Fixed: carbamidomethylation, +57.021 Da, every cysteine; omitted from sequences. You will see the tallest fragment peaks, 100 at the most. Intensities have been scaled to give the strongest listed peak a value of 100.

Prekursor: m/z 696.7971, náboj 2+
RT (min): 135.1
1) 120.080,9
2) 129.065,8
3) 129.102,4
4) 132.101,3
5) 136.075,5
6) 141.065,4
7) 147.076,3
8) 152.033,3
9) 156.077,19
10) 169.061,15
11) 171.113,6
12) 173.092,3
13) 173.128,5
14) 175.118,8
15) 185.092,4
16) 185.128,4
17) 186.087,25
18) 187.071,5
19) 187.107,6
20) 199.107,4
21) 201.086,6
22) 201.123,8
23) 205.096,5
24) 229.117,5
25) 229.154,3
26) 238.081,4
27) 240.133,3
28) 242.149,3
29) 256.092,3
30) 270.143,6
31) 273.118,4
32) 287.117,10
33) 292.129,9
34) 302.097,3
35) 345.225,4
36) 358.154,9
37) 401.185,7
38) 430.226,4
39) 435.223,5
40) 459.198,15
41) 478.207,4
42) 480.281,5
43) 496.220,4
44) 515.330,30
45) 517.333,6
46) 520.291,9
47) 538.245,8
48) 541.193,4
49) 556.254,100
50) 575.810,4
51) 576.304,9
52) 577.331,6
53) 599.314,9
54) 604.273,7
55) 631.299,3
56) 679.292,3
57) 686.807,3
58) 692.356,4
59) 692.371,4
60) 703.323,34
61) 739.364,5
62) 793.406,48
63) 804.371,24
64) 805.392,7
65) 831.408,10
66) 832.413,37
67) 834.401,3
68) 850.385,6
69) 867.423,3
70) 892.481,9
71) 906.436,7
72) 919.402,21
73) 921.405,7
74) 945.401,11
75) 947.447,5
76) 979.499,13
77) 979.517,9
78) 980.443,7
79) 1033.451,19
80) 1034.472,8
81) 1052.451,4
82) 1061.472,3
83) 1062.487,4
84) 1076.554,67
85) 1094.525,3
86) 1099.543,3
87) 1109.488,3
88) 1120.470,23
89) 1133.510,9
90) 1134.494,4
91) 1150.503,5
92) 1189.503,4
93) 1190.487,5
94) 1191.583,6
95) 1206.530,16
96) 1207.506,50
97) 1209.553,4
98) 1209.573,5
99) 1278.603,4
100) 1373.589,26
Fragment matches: 156.077 y(1); 287.117 y(2); 358.154 y(3); 459.198 y(4); 556.254 y(5); 703.323 y(6); 804.371 y(7); 919.402 y(8); 1120.470 y(10); 1207.506 y(11); 186.087 b(2); 273.118 b(3); 538.245 y(5)-H2O; 1189.503 y(11)-H2O; 1190.487 y(11)-NH3; 169.061 b(2)-NH3; 256.092 b(3)-NH3; 270.143 internal PTA; 401.185 internal PTAM; 120.080 Imm-F
First choice: GQSSNDTFPTAMH, 99%
Modified residues: none | Elemental formula: C57H85N17O22S | Theoretical neutral mass: 1391.5776 Da | Backbone bonds with an ion: 10 of 12 | Specificity: one end was not made by the enzyme | Order not fixed by the main ion series: G1-Q2, S4-N5

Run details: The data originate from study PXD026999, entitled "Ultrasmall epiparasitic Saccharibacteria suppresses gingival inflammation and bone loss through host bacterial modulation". In terms of species, the sample is from Schaalia odontolytica. Conditions of this sample: material: cell wall; medium: brain heart infusion (BHI) broth; time: 24 h growth; extract: mutanolysin-released cell wall proteins. Proteolysis was carried out with trypsin. The instrument was Orbitrap Fusion.